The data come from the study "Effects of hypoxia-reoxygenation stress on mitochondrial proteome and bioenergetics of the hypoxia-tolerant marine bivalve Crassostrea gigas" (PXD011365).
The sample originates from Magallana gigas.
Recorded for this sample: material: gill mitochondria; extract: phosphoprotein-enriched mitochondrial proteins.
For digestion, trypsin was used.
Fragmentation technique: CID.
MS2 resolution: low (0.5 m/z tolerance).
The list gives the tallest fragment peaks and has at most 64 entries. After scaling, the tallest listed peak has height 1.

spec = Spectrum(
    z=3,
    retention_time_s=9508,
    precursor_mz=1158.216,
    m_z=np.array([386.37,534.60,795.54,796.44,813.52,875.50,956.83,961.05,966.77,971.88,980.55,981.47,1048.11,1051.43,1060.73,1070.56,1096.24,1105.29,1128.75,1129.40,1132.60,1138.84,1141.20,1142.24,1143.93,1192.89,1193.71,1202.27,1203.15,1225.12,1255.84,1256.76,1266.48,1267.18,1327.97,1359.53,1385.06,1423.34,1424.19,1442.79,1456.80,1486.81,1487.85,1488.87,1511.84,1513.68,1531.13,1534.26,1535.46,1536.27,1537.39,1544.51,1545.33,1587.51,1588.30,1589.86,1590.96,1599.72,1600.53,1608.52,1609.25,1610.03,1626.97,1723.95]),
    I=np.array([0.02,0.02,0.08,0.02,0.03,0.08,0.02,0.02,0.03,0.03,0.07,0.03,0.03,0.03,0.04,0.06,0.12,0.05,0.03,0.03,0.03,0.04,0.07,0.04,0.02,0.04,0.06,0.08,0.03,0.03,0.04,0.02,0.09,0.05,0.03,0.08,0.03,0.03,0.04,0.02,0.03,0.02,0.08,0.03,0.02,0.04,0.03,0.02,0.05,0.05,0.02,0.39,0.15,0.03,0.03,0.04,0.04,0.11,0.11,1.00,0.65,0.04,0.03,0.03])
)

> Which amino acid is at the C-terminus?
A (alanine).

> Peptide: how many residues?
Its length is 32 residues.

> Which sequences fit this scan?
GIEGGFGSDC(cam)LVHLFC(cam)PLC(cam)ALVQDAQEIQPAA, 99%

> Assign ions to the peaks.
y4 = 386.37, b15(2+) = 795.54, b16(2+) = 875.50, b19(2+) = 1060.73, y10 = 1070.56, b20(2+) = 1096.24, y20(2+) = 1141.20, b22(2+) = 1202.27, b23(2+) = 1266.48, b25(2+) = 1359.53, y24(2+) = 1385.06, b26(2+) = 1423.34, b14 = 1442.79, y26(2+) = 1456.80, b27(2+) = 1487.85, y14 = 1513.68, b28(2+) = 1544.51, y29(2+) = 1587.51, b15 = 1589.86, b15 iso1 = 1590.96, b29-H2O(2+) or b29-NH3(2+) = 1599.72, b29(2+) = 1608.52, y15 = 1626.97, y16 = 1723.95

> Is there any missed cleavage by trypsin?
None.